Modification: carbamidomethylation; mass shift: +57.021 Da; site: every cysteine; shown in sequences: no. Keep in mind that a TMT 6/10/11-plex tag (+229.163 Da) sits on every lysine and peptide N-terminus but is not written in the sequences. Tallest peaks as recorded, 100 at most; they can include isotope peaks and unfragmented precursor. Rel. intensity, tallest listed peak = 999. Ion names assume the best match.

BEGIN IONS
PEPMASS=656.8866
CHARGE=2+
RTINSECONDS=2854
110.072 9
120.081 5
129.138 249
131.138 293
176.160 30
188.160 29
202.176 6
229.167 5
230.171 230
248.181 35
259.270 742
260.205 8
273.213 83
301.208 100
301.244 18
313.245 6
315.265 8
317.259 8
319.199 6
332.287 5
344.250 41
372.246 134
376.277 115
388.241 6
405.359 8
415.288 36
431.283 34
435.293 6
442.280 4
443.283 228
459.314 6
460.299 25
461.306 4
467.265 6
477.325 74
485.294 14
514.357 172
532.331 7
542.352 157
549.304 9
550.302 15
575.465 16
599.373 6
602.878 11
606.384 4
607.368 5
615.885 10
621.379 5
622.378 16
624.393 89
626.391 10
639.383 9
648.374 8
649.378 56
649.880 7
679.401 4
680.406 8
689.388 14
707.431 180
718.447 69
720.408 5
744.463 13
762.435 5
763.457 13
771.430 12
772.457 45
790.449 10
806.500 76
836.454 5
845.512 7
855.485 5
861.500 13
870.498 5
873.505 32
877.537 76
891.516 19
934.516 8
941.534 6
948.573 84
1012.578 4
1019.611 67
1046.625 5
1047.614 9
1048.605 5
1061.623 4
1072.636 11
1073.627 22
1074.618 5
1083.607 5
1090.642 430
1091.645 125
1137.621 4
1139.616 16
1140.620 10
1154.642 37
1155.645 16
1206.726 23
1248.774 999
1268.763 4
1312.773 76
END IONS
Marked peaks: imm. F = 120.081; reporter ion = 129.138; reporter ion = 131.138; tag ion = 230.171; a1 = 273.213; b1 = 301.208; a2 = 344.250; b2 = 372.246; y1 = 376.277; a3 = 415.288; b3 = 443.283; y2-H2O = 459.314; y2-NH3 = 460.299; y2-NH3 13C = 461.306; y2 = 477.325; a4 = 514.357; b4 = 542.352; y3-H2O = 606.384; y3-NH3 = 607.368; y3 = 624.393; p-NH3++ = 648.374; b5 = 689.388; y4-CH4SO = 707.431; y4 = 771.430; b6-CH4SO = 772.457; y5-CH4SO = 806.500; b6 = 836.454; y5 = 870.498; b7-CH4SO = 873.505; y6-CH4SO = 877.537; y6 = 941.534; y7-CH4SO = 948.573; y7 = 1012.578; p = 1312.773
Suggested sequence: AAAVM(ox)FTK 0.99
Modifications: oxidation on M5
Monoisotopic mass: 1311.7626 Da
Mass error: -3.0 ppm
Explained intensity: 46%
Protein match: 2,3-dihydro-2,3-dihydroxybenzoate dehydrogenase (dhbA, P39071)
Residues the ladder does not order: none

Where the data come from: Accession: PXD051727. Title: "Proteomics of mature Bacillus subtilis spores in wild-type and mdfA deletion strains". The specimen is from Bacillus subtilis PY79. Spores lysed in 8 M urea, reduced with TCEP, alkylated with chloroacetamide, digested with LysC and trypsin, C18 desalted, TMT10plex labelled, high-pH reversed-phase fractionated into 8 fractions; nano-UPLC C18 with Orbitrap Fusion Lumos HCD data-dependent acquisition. The sample: strain: PY79; material: mature spores; extract: high pH reversed-phase peptide fraction; fraction: 7. The digestion used trypsin.